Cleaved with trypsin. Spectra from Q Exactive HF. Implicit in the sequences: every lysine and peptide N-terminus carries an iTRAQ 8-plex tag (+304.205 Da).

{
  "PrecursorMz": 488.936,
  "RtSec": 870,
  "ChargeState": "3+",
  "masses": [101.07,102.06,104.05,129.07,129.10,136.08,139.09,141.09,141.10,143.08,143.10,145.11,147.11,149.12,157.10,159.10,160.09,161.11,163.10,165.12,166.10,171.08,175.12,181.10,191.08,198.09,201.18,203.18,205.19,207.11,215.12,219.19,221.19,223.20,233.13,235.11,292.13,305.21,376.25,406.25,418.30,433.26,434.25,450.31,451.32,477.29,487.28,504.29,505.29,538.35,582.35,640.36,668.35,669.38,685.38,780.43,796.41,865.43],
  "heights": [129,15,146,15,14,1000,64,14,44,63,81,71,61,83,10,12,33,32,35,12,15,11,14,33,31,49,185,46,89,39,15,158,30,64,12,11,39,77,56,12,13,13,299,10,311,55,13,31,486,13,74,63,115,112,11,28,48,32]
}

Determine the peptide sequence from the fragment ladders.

The precursor sits at m/z 488.936 with charge 3+, so the neutral mass is 1463.786 Da.

y series (read from the C-terminus; start 19.018, water plus a proton):
y1 451.32: +432.30 = K(+304.21)
y2 582.35: +131.03 = M
y3 669.38: +87.03 = S
What is left from the last y ion to MH+: 795.41 = unidentified residues

b series, N-terminal residue first, counted from a proton (1.007):
b1 434.25: +433.24 = E with the terminal +304.21
b2 505.29: +71.04 = A
b3 668.35: +163.06 = Y
b4 796.41: +128.06 = Q
Remainder from the last b ion to MH+ minus water: 650.37 = unidentified residues

Result: EAYQSMK, 1463.790 Da (calculated).

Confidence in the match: secure, 99%
Peaks accounted for:
136.08	Imm-Y
505.29	b2
451.32	y1
434.25	b1
104.05	Imm-M
101.07	Imm-Q
668.35	b3
669.38	y3
305.21	cleaved tag
582.35	y2
477.29	a2
796.41	b4
207.11	internal AY-CO
292.13	internal YQ
865.43	b5-H2O
102.06	Imm-E
487.28	b2-H2O
235.11	internal AY